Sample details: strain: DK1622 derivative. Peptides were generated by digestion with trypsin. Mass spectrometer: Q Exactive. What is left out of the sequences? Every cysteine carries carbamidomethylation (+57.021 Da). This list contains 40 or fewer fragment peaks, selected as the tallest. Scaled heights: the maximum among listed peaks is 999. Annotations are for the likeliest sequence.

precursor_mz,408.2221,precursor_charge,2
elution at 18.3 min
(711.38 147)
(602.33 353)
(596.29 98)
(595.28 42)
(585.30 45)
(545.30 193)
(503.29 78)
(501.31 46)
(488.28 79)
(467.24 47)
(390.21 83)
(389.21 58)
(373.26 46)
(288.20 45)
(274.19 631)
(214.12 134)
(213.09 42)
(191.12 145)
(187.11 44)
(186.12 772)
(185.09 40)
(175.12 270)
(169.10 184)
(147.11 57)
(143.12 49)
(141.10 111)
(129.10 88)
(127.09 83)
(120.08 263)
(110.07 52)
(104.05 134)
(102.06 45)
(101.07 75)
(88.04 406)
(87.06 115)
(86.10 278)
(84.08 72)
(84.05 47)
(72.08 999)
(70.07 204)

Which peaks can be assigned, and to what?
175.12 -> y_1 +R; 274.19 -> y_2 +V; 389.21 -> y_3 +D; 488.28 -> y_4 +V; 602.33 -> y_5 +N; 214.12 -> b_2 +NV; 585.30 -> y_5-NH3; 87.06 -> a_1; 186.12 -> a_2; 72.08 -> imm(V); 88.04 -> imm(D)

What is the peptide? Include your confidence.
NVNVDVR
Confidence: confident, 99%

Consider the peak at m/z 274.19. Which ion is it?
m/z 274.19 is labelled y_2, which refers to the last 2 residues (VR), charge 1+.

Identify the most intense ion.
The ion imm(V) accounts for m/z 72.08: the immonium ion of valine.

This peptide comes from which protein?
Dipeptidyl-peptidase (MXAN_2498, Q1D9F6), residues 687 to 693.

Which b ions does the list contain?
b2.